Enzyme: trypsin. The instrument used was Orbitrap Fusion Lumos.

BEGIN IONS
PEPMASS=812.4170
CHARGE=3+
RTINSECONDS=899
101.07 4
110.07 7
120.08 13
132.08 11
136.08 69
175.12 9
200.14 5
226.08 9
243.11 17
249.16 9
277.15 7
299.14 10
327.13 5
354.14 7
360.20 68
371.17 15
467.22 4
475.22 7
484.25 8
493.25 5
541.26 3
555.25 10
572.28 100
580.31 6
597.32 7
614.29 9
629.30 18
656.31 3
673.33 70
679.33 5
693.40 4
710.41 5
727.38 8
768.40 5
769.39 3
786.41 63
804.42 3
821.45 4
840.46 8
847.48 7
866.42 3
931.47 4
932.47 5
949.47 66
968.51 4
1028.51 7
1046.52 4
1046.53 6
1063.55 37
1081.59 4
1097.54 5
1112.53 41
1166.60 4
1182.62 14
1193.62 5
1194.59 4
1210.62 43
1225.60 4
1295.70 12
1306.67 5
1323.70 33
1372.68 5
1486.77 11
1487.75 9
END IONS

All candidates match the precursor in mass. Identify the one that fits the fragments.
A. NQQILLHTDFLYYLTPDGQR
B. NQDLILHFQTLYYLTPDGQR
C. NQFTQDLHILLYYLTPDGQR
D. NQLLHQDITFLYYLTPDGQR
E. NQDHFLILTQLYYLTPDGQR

Option A, NQQILLHTDFLYYLTPDGQR. Tally of matched b and y ions: 18 for A, 13 for B, 14 for C, 15 for D and 13 for E.

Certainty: very strong, 99%
Peak assignments: 572.28 -> y5, 673.33 -> y6, 136.08 -> imm(Y), 360.20 -> y3, 949.47 -> y8, 786.41 -> y7, 1210.62 -> b10, 1112.53 -> y9, 1063.55 -> b9, 1323.70 -> b11, 243.11 -> b2, 371.17 -> b3, 1182.62 -> a10, 120.08 -> imm(F), 1295.70 -> a11, 1486.77 -> b12, 555.25 -> y5-NH3, 299.14 -> int(YY-CO), 249.16 -> int(LY-CO), 175.12 -> y1, 226.08 -> b2-NH3, 484.25 -> b4, 110.07 -> imm(H), 475.22 -> y4, 277.15 -> int(LY), 354.14 -> b3-NH3, 847.48 -> b7, 580.31 -> b5-NH3, 1046.53 -> b9-NH3, 327.13 -> int(YY), 710.41 -> b6, 768.40 -> y7-H2O, 1306.67 -> b11-NH3, 1372.68 -> y11, 931.47 -> y8-H2O, 467.22 -> b4-NH3, 693.40 -> b6-NH3, 101.07 -> imm(Q), 541.26 -> int(YYLT)